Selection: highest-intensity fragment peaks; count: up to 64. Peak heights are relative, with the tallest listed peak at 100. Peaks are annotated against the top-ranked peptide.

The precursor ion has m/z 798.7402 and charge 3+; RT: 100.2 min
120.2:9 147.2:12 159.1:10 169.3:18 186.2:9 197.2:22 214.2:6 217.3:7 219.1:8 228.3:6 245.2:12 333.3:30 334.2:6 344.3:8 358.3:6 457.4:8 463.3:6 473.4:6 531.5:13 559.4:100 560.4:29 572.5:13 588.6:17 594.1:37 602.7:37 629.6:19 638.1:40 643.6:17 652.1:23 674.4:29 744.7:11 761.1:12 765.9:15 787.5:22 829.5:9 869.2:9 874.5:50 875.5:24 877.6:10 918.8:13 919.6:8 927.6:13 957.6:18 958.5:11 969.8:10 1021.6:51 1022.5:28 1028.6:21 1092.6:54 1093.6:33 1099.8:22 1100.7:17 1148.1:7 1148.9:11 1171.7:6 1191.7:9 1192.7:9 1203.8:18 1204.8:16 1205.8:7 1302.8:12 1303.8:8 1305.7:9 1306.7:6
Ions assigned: 147.2 y1, 333.3 y2, 559.4 y4, 674.4 y5, 787.5 y6, 874.5 y7, 1021.6 y8, 1092.6 y9, 1191.7 y10, 1305.7 y11, 969.8 y16++, 1099.8 y18++, 1148.1 y19++, 765.9 y19+++, 197.2 b2, 344.3 b3, 457.4 b4, 572.5 b5, 829.5 b7, 1203.8 b10, 602.7 b10++, 1302.8 b11, 652.1 b11++, 761.1 b13++, 918.8 b16++, 169.3 a2, 120.2 imm(F), 159.1 imm(W), 560.4 y4 isotope, 875.5 y7 isotope, 1022.5 y8 isotope, 1093.6 y9 isotope, 1204.8 b10 isotope, 1303.8 b11 isotope, 1306.7 y11 isotope
Proposed sequence: VPFLDKEFLNVAM[+15.9949]SIDPEWK
Assignment confidence: 50%
Alternatives: VPFLDKEFINVAM[+15.9949]SIDPEWK - 50%
The sequence fits with Ile and with Leu.
Measured neutral mass: 2393.199 Da

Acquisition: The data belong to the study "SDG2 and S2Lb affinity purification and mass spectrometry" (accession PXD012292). The sample was sourced from Arabidopsis thaliana. The sample: material: seedlings; time: 10 days old. Digestion protease: trypsin. Instrument: Orbitrap Fusion. Fragments were measured at unit resolution, so match them within 0.5 m/z.